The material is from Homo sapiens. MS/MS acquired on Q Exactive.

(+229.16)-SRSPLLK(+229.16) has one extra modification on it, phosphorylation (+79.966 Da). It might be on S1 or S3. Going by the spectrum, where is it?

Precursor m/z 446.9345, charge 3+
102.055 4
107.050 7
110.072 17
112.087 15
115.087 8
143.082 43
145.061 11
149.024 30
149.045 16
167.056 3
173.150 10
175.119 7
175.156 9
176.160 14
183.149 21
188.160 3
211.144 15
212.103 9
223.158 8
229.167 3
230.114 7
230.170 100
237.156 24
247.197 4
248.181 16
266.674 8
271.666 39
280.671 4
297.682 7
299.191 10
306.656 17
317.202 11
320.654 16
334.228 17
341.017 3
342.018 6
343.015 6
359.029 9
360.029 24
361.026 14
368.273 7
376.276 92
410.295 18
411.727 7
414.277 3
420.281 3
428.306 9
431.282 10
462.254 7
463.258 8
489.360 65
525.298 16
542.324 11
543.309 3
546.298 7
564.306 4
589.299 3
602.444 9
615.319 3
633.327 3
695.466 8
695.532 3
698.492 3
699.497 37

Localization to S3 is in line with b2²⁺ at 237.156 and b1 at 317.202; localization to S1 is not. The modification resides on S3; written in full, (+229.16)-SRS(+79.97)PLLK(+229.16).

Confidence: 0.99
Interpreted peaks: immonium R-NH3 (112.087); cleaved tag (230.170); b2²⁺ (237.156); b3-H3PO4²⁺ (271.666); b1 (317.202); b3²⁺ (320.654); y1 (376.276); p-H3PO4³⁺ (414.277); y2 (489.360); b3-H3PO4 (542.324); y3 (602.444); y4 (699.497)